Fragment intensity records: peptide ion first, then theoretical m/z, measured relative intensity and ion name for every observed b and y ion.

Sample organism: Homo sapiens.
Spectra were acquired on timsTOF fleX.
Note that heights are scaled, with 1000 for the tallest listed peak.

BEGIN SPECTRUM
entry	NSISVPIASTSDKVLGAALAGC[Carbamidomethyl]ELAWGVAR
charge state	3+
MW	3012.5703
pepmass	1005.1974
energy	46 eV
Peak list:
772.446 [518] [y7] 807.925 [400] [y16++] 856.465 [988] [b18++] 857.459 [788] [y17++] 869.473 [624] [b9] 901.489 [318] [y8] 913.007 [259] [b19++] 921.506 [129] [y18++]
948.525 [765] [b20++] 977.036 [424] [b21++] 1057.552 [541] [b11] 1061.520 [177] [y9] 1073.060 [376] [y21++] 1116.576 [1000] [y22++] 1118.541 [306] [y10] 1121.573 [412] [b23++]
1152.094 [670] [y23++] 1189.578 [577] [y11] 1213.633 [141] [b25++] 1257.163 [459] [y25++] 1302.662 [670] [y12]
END SPECTRUM

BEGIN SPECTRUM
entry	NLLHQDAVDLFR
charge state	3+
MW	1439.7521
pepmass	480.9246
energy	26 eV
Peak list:
720.404 [500] [y6] 721.363 [540] [b6] 792.400 [1000] [b7] 835.431 [260] [y7] 891.468 [200] [b8] 963.489 [1000] [y8]
END SPECTRUM

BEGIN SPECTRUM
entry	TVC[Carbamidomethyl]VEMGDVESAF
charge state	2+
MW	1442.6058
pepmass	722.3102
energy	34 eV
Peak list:
855.355 [920] [y8] 892.354 [1000] [b8] 984.398 [200] [y9] 991.422 [900] [b9] 1083.466 [1000] [y10] 1120.465 [220] [b10]
END SPECTRUM

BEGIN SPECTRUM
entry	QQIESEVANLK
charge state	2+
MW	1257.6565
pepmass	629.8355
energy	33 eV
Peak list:
673.388 [188] [y6] 715.326 [420] [b6] 814.394 [1000] [b7] 889.463 [145] [y8] 1002.547 [145] [y9]
END SPECTRUM

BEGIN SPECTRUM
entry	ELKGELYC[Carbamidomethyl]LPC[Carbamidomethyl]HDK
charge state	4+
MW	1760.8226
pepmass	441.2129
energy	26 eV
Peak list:
656.282 [769] [y5] 696.308 [1000] [y11++] 760.355 [961] [y12++] 769.366 [442] [y6] 929.397 [250] [y7]
END SPECTRUM

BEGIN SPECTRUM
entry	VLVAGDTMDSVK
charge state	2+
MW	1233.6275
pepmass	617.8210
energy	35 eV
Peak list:
680.328 [46] [y6] 795.355 [46] [y7] 852.377 [350] [y8] 923.414 [383] [y9] 1022.482 [1000] [y10]
END SPECTRUM

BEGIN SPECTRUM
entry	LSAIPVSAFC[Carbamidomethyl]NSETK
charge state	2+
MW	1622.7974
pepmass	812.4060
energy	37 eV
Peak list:
885.377 [417] [y7] 886.503 [394] [b9] 956.414 [197] [y8] 1043.446 [1000] [y9] 1142.515 [220] [y10] 1239.567 [118] [y11]
END SPECTRUM

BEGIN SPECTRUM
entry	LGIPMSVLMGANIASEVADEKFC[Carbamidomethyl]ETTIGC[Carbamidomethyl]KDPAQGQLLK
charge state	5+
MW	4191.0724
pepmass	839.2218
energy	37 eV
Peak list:
698.391 [333] [b7] 811.475 [320] [b8] 854.509 [493] [y8] 879.956 [560] [y16++] 942.515 [920] [b9] 959.972 [680] [y17++] 969.536 [400] [y9] 999.537 [1000] [b10]
1033.506 [693] [y18++] 1070.574 [480] [b11] 1097.553 [747] [y19++] 1097.631 [160] [y10] 1184.617 [440] [b12] 1455.770 [626] [b15]
END SPECTRUM

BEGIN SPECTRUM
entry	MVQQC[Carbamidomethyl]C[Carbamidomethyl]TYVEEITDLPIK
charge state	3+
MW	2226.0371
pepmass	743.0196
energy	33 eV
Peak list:
686.408 [444] [y6] 799.492 [808] [y7] 807.295 [576] [b6] 870.913 [545] [y14++] 908.342 [101] [b7] 928.535 [586] [y8] 998.971 [1000] [y16++] 1057.578 [565] [y9]
1071.406 [879] [b8] 1156.646 [505] [y10]
END SPECTRUM

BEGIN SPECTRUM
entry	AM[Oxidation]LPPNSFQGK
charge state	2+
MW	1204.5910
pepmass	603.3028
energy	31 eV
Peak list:
479.261 [233] [y4] 640.312 [390] [b6] 874.413 [1000] [b8] 874.442 [271] [y8] 987.526 [503] [y9]
END SPECTRUM

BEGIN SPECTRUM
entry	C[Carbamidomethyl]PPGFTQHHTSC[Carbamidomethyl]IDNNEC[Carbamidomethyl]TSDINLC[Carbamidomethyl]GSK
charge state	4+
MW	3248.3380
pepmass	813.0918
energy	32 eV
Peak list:
876.865 [369] [b15++] 906.435 [505] [y8] 925.398 [340] [b8] 933.886 [563] [b16++] 993.467 [485] [y9] 998.407 [107] [b17++] 1000.411 [612] [y17++] 1078.423 [437] [b18++]
1094.451 [1000] [y19++] 1094.515 [660] [y10] 1231.510 [456] [y21++]
END SPECTRUM

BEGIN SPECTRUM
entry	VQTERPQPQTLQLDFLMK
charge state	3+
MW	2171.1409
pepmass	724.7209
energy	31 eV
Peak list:
891.463 [346] [b15++] 894.475 [421] [y7] 922.490 [196] [y15++] 973.014 [1000] [y16++] 1007.559 [897] [y8] 1037.043 [299] [y17++] 1064.548 [215] [b9] 1108.607 [467] [y9]
1278.680 [271] [b11]
END SPECTRUM

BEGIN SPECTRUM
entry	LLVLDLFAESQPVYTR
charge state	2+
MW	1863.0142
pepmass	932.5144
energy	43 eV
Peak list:
763.410 [292] [y6] 814.507 [124] [b7] 850.442 [371] [y7] 885.544 [270] [b8] 979.484 [921] [y8] 1014.587 [787] [b9] 1050.521 [1000] [y9] 1101.619 [259] [b10]
1197.590 [517] [y10] 1425.799 [112] [b13]
END SPECTRUM